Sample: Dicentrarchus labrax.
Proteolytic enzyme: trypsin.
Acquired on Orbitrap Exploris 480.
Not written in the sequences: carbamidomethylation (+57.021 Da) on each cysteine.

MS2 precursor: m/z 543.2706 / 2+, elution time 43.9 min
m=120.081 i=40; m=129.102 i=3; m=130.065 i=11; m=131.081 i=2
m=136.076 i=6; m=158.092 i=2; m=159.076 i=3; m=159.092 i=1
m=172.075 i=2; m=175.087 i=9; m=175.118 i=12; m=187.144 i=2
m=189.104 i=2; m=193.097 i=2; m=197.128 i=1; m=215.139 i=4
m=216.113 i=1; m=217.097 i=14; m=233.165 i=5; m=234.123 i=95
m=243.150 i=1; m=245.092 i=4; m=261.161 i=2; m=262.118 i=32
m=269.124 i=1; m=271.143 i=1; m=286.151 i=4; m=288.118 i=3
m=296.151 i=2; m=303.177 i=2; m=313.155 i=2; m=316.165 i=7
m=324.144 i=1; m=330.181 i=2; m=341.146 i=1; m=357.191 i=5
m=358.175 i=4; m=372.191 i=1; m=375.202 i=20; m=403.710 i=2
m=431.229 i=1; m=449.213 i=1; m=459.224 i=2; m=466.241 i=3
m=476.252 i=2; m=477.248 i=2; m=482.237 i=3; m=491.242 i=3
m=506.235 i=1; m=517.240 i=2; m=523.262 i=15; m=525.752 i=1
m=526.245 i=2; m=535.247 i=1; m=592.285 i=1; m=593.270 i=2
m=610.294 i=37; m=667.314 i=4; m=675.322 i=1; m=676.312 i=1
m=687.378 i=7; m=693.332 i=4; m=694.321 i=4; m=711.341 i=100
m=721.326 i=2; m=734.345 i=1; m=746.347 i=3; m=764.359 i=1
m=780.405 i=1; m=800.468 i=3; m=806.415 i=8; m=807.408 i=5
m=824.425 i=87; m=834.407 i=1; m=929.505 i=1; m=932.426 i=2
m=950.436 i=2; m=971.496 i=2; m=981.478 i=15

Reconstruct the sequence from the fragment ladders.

A neutral mass of 1084.527 Da follows from the precursor at m/z 543.2706 with charge 2+.

y ions, from the C-terminus, starting at water plus a proton (19.018):
y1 175.118: +156.100 = R
y2 303.177: +128.059 = Q
y3 466.241: +163.064 = Y
y4 523.262: +57.021 = G
y5 610.294: +87.032 = S
y6 711.341: +101.047 = T
y7 824.425: +113.084 = L/I
y8 971.496: +147.071 = F
Gap from the last y ion to MH+: 114.04 = N

Take a proton (1.007) as the start and read the b series from the N-terminus:
b2 262.118: +261.111 = a gap (could be F + N, in either order)
b3 375.202: +113.084 = L/I
b4 476.252: +101.050 = T

Peptide matched to the spectrum: NFLTSGYQR, computed mass 1084.530 Da. The steps do not tell L from I, so the letters chosen there are not shown by the ladders.

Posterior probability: 99%
Ions assigned: 175.118: y_1; 303.177: y_2; 466.241: y_3; 523.262: y_4; 610.294: y_5; 711.341: y_6; 824.425: y_7; 971.496: y_8; 262.118: b_2; 375.202: b_3; 476.252: b_4; 158.092: y_1-NH3; 286.151: y_2-NH3; 449.213: y_3-NH3; 506.235: y_4-NH3; 592.285: y_5-H2O; 593.270: y_5-NH3; 693.332: y_6-H2O; 694.321: y_6-NH3; 806.415: y_7-H2O; 403.710: y_7-H2O²⁺; 477.248: y_8-H2O²⁺; 245.092: b_2-NH3; 357.191: b_3-H2O; 358.175: b_3-NH3; 459.224: b_4-NH3; 234.123: a_2; 187.144: int. LT-CO; 197.128: int. LT-H2O; 215.139: int. LT; 233.165: int. FL-CO; 261.161: int. FL; 120.081: imm. F; 136.076: imm. Y